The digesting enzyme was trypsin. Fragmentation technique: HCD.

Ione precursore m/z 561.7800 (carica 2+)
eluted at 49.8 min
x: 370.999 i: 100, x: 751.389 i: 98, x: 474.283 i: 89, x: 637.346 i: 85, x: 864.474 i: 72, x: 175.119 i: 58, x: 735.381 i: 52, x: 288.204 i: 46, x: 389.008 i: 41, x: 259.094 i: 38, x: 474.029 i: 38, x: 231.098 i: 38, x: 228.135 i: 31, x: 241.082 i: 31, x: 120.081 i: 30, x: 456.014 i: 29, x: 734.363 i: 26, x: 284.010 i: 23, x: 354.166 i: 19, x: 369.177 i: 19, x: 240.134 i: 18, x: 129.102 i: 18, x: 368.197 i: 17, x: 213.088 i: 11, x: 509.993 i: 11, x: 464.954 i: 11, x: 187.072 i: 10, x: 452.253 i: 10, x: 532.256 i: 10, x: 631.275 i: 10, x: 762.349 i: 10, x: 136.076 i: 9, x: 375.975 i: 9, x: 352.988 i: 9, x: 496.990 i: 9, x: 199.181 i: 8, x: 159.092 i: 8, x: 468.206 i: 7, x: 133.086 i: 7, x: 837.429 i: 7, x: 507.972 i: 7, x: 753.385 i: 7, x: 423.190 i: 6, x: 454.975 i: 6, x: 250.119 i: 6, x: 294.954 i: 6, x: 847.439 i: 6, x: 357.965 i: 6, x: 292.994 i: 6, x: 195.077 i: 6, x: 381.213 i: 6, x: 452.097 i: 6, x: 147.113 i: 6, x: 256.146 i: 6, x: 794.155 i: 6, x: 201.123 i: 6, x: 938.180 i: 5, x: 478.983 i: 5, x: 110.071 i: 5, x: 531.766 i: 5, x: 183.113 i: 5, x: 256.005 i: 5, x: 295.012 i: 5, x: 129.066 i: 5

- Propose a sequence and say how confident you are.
  EELNYWIR
Confidence in the match: fairly high

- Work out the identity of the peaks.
  175.119: y1 | 288.204: y2 | 474.283: y3 | 637.346: y4 | 751.389: y5 | 864.474: y6 | 259.094: b2 | 734.363: y5-NH3 | 241.082: b2-H2O | 354.166: b3-H2O | 468.206: b4-H2O | 631.275: b5-H2O | 231.098: a2 | 228.135: internal LN | 136.076: imm(Y) | 159.092: imm(W)